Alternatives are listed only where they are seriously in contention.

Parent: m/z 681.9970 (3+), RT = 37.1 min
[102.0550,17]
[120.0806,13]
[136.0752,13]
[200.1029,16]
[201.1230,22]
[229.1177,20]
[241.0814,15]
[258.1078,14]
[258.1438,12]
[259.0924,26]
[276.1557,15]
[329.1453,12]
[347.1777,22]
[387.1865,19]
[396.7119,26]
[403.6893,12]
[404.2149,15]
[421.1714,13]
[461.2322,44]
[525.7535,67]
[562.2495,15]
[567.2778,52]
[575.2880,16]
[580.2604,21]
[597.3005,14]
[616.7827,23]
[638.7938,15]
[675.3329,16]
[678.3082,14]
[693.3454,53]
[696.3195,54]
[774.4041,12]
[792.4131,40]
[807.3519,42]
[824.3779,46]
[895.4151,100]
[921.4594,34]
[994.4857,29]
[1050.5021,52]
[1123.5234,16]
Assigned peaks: 895.4151 y7; 525.7535 b9^2; 696.3195 y5; 693.3454 b6; 1050.5021 b9; 567.2778 y4; 824.3779 y6; 461.2322 b8^2; 807.3519 y6-NH3; 792.4131 b7; 921.4594 b8; 994.4857 y8; 259.0924 int. EE; 396.7119 b7^2; 201.1230 int. VE-CO; 347.1777 b6^2; 580.2604 b5; 229.1177 int. VE; 387.1865 y3-NH3; 102.0550 immonium E; 200.1029 int. AQ; 575.2880 b10^2; 1123.5234 y9; 675.3329 b6-H2O; 562.2495 b5-H2O; 404.2149 y3; 276.1557 y2; 241.0814 int. EE-H2O; 258.1078 int. QE; 678.3082 y5-H2O; 120.0806 immonium F; 421.1714 int. QEY; 136.0752 immonium Y; 258.1438 y2-H2O; 774.4041 b7-H2O; 329.1453 int. AQE; 403.6893 y6-H2O^2
Match: GHHTFLVEEVAQEYQEK, near certain
Elemental formula: C91H134N24O30
Mass error: -0.3 ppm
Order not shown by the fragments: G1-F5, E16-K17

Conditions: Sample conditions: run type: standard. Peptides were fragmented with HCD. The sample consists of synthetic peptides.